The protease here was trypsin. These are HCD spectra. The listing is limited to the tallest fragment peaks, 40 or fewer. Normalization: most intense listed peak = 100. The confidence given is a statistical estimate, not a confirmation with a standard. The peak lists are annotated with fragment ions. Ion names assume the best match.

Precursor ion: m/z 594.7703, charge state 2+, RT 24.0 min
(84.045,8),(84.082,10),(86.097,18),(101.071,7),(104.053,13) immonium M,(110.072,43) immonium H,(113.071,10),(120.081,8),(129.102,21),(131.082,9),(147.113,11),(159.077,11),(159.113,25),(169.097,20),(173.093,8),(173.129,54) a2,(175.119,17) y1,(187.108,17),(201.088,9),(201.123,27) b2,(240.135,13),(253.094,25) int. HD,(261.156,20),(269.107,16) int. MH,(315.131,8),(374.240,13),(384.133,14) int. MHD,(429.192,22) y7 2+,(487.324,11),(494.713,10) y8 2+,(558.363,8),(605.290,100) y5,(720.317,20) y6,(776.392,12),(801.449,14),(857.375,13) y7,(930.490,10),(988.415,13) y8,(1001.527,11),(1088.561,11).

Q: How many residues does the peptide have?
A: Number of residues: 10.

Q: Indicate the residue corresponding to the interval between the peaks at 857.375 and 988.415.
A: The observed gap, 131.040, agrees with the residue mass of methionine (M), 131.040.

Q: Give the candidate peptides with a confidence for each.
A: TVMHDPMAMR - secure, 99%